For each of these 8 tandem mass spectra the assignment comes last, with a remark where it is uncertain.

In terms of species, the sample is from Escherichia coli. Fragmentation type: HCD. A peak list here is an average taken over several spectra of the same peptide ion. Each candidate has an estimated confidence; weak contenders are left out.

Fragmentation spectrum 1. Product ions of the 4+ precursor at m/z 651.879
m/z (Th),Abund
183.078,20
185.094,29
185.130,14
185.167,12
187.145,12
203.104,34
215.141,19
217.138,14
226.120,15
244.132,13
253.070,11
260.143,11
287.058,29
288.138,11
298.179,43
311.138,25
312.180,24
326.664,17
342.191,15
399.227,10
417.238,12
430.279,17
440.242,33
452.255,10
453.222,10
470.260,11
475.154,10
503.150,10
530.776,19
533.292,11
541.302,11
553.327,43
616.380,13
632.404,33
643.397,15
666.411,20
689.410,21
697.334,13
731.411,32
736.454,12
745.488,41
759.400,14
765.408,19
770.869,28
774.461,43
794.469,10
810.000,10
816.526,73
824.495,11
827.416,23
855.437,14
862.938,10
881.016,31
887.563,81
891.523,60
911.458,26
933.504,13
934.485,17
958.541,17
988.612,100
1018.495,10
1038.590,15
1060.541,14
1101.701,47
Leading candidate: RLSQELNGRLPIIGVGGIDSVIAAR
Chance of being right: 90%
Labelled peaks:
m/z 430.28: y4
m/z 616.38: y6
m/z 689.41: b12++
m/z 731.41: y7
m/z 774.46: b14++
m/z 881.02: b17++
m/z 958.54: y10
m/z 1038.59: b20++

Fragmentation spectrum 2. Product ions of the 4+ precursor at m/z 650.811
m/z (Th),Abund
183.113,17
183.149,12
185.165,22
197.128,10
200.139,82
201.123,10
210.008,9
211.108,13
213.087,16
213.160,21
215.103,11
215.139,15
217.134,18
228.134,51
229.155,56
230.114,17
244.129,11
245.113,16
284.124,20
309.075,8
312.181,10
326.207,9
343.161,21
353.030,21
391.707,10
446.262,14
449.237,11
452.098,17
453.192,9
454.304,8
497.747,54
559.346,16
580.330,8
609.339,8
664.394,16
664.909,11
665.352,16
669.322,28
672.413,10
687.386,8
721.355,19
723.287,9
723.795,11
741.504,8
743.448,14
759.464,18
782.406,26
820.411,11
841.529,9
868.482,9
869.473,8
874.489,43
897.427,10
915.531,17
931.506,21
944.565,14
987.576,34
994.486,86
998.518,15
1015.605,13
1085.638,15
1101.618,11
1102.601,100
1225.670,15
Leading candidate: IVLQLDGEEIVDC[+79.9663]VPDIGYHHR
Chance of being right: 90%
Labelled peaks:
m/z 185.17: a2
m/z 213.16: b2
m/z 312.18: y2
m/z 391.71: y6++
m/z 449.24: y3
m/z 454.30: b4
m/z 497.75: y8++
m/z 669.32: y5
m/z 782.41: y6
m/z 868.48: b8
m/z 869.47: b8 iso1
m/z 897.43: y7
m/z 994.49: y8

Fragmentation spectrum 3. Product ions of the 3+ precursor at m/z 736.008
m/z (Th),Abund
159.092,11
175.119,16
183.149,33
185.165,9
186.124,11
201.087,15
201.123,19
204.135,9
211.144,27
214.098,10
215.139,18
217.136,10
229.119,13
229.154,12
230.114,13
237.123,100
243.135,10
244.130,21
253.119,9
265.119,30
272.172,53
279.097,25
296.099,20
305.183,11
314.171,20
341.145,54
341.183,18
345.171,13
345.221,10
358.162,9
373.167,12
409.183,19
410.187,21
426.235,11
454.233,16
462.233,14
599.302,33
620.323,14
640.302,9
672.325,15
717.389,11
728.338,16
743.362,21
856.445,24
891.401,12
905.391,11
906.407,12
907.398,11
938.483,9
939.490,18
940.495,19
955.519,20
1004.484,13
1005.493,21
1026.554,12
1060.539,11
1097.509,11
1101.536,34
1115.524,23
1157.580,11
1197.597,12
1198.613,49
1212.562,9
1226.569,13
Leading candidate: TYN[+15.9949]PQDIEQPLYEHWEK
Chance of being right: 99%
Labelled peaks:
m/z 159.09: Imm-W
m/z 237.12: a2
m/z 265.12: b2
m/z 341.15: int. PQD
m/z 358.16: int. DIE
m/z 454.23: int. PQDI
m/z 462.23: y3
m/z 640.30: int. PLYEH
m/z 728.34: y5
m/z 891.40: y6
m/z 1004.48: y7
m/z 1101.54: y8
m/z 1212.56: y9-NH3

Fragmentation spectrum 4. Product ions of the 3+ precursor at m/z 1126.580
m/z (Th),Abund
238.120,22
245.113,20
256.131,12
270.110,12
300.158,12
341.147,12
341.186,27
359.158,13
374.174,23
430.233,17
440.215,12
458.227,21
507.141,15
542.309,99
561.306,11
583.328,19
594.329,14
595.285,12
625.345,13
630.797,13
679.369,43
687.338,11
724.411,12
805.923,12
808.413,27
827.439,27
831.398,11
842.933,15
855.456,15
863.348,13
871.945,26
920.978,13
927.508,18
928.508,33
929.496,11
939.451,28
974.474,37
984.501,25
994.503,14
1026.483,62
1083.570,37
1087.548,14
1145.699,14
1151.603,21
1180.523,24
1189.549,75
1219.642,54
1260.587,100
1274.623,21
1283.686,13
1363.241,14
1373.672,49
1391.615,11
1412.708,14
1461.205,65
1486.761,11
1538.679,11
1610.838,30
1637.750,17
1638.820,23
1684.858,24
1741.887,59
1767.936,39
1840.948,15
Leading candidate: DEQNLELVLRDSLLEPTETVVEMVAELHR
Chance of being right: 90%
Labelled peaks:
m/z 625.35: y5
m/z 724.41: y6
m/z 805.92: y14++
m/z 855.46: y7
m/z 984.50: y8
m/z 1083.57: y9
m/z 1283.69: y11
m/z 1412.71: b12
m/z 1610.84: y14
m/z 1767.94: b15

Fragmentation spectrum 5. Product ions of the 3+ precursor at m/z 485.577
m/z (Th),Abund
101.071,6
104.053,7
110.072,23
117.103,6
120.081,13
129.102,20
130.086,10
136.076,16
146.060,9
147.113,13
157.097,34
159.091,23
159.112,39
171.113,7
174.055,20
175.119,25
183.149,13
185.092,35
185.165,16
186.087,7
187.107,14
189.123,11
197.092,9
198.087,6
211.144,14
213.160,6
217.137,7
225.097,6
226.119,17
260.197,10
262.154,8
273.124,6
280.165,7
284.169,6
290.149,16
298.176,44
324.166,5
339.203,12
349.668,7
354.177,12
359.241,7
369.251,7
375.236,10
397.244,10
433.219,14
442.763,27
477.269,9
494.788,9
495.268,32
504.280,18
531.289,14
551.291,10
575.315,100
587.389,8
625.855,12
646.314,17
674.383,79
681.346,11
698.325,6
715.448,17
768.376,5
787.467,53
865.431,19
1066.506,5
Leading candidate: VW[+3.9949]VSNPSWPNHK
Chance of being right: 99%
Labelled peaks:
m/z 110.07: Imm-H
m/z 129.10: y1-H2O
m/z 130.09: y1-NH3
m/z 147.11: y1
m/z 159.09: Imm-W
m/z 262.15: a2
m/z 284.17: y2
m/z 290.15: b2
m/z 433.22: y7++
m/z 495.27: y4
m/z 681.35: y5
m/z 768.38: y6
m/z 865.43: y7
m/z 1066.51: y9

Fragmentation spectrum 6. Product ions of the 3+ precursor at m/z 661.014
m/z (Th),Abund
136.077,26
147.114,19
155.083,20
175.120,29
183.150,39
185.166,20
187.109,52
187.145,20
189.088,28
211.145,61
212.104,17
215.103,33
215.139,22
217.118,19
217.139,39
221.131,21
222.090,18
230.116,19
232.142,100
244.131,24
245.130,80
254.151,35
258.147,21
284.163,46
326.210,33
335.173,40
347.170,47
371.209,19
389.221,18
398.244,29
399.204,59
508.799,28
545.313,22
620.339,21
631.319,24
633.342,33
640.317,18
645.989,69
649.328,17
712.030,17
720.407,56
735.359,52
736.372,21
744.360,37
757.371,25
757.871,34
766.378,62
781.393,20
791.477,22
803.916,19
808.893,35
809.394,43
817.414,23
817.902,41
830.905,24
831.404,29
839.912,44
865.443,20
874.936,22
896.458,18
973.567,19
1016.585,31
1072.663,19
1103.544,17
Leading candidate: DVTPQPPQ[+0.9840]TPQALLEFAK
Chance of being right: 45%
Runners-up: DVTPQ[+0.9840]PPQTPQALLEFAK (prob. 40%)
The site of the modification is ambiguous.
Labelled peaks for the leading candidate:
m/z 147.11: y1
m/z 187.11: a2
m/z 215.10: b2
m/z 508.80: y9++
m/z 735.36: b7
m/z 736.37: b7 iso1
m/z 791.48: y7
m/z 1016.59: y9

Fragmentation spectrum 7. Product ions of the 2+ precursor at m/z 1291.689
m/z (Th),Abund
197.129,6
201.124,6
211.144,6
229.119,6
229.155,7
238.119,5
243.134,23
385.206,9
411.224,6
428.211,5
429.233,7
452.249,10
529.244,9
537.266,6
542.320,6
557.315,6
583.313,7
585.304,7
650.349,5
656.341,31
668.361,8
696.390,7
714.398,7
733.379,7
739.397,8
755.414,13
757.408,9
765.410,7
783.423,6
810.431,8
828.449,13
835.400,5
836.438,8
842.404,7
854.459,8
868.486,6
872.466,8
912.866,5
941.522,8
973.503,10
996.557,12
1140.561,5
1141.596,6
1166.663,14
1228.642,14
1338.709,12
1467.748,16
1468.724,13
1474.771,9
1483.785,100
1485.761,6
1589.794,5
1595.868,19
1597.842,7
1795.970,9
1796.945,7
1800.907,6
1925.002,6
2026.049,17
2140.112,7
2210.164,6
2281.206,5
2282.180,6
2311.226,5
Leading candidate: STLAAITESLKEGDAVQLVGFGTFK
Chance of being right: 99%
Labelled peaks:
m/z 452.25: y4
m/z 656.34: y6
m/z 755.41: y7
m/z 868.49: y8
m/z 996.56: y9
m/z 1166.66: y11
m/z 1338.71: y13
m/z 1467.75: y14
m/z 1595.87: y15
m/z 1795.97: y17
m/z 1796.95: y17 iso1
m/z 1925.00: y18
m/z 2026.05: y19
m/z 2210.16: y21
m/z 2281.21: y22
m/z 2282.18: y22 iso1

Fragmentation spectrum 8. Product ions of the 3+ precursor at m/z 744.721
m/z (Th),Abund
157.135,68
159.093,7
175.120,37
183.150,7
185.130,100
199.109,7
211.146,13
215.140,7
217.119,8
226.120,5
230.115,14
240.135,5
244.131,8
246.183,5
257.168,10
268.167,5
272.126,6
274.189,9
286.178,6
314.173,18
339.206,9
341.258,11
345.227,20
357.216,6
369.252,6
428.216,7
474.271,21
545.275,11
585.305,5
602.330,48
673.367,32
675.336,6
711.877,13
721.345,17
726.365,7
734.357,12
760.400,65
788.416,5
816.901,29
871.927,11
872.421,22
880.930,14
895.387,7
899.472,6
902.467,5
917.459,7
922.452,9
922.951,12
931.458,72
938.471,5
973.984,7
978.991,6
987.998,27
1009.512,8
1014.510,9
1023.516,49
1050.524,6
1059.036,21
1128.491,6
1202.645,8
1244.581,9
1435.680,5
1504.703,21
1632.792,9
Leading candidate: LAALTQKCGLDGVVCSAQEAVR
Chance of being right: 90%
Labelled peaks:
m/z 157.14: a2
m/z 175.12: y1
m/z 185.13: b2
m/z 215.14: int. LT
m/z 230.12: int. TQ
m/z 268.17: int. ALT-H2O
m/z 272.13: int. DGV
m/z 274.19: y2
m/z 286.18: int. ALT
m/z 341.26: a4
m/z 345.23: y3
m/z 357.22: int. AALT
m/z 369.25: b4
m/z 428.22: int. QEAV
m/z 474.27: y4
m/z 585.31: y5-NH3
m/z 602.33: y5
m/z 673.37: y6
m/z 760.40: y7